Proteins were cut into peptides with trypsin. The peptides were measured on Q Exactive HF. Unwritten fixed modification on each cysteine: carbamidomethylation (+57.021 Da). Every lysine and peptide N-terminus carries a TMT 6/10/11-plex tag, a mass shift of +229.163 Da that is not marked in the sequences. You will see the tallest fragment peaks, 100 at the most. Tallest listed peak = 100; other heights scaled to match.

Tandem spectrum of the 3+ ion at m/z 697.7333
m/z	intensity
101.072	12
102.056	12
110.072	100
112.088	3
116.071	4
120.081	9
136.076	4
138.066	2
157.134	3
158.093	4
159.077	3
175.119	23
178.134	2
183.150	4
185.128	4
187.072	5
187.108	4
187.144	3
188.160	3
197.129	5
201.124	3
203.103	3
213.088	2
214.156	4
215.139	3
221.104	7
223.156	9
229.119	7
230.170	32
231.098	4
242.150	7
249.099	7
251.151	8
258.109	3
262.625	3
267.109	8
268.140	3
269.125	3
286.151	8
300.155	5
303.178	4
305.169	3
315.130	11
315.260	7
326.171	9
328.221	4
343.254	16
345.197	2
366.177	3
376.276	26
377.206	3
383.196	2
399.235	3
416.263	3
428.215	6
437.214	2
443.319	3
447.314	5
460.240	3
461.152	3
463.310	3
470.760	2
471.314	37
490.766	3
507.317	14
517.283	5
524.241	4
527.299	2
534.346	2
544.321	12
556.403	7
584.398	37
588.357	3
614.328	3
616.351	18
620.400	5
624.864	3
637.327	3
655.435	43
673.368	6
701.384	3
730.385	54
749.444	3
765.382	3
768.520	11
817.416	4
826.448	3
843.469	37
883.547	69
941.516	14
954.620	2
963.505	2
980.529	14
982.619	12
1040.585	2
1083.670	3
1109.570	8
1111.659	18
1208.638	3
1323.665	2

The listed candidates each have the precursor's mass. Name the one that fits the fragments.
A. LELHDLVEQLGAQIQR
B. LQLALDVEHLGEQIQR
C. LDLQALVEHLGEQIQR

Select B (LQLALDVEHLGEQIQR).

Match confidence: confident
Peaks accounted for: [(101.072, "Imm-Q"), (102.056, "Imm-E"), (110.072, "Imm-H"), (112.088, "Imm-R-NH3"), (157.134, "int. LA-CO"), (158.093, "y1-NH3"), (159.077, "int. GE-CO"), (175.119, "y1"), (185.128, "int. LA"), (187.072, "int. GE"), (201.124, "int. LD-CO"), (214.156, "int. QL-CO"), (223.156, "int. HL-CO"), (229.119, "int. LD"), (230.170, "cleaved tag"), (242.150, "int. QL"), (249.099, "int. EH-H2O"), (251.151, "int. HL"), (258.109, "int. EQ"), (267.109, "int. EH"), (286.151, "y2-NH3"), (300.155, "int. ALD"), (303.178, "y2"), (315.130, "int. GEQ"), (315.260, "a1"), (343.254, "b1"), (366.177, "int. VEH"), (399.235, "y3-NH3"), (416.263, "y3"), (428.215, "int. LGEQ"), (437.214, "int. EHLG"), (443.319, "a2"), (471.314, "b2"), (490.766, "y8^2+"), (527.299, "y4-NH3"), (544.321, "y4"), (556.403, "a3"), (584.398, "b3"), (616.351, "b9-NH3^2+"), (624.864, "b9^2+"), (655.435, "b4"), (673.368, "y5"), (730.385, "y6"), (768.520, "b5"), (826.448, "y7-NH3"), (843.469, "y7"), (883.547, "b6"), (954.620, "a7"), (963.505, "y8-NH3"), (980.529, "y8"), (982.619, "b7"), (1083.670, "a8"), (1109.570, "y9"), (1111.659, "b8"), (1208.638, "y10"), (1323.665, "y11")]
Probable co-eluting peptide: M(ox)M(ox)LQATGETITEDDIEELMK, 4+, precursor 697.85. Ions: y1 376.276, y2 507.317, b2 524.241, y3 620.400, b3 637.327, y4 749.444, b4 765.382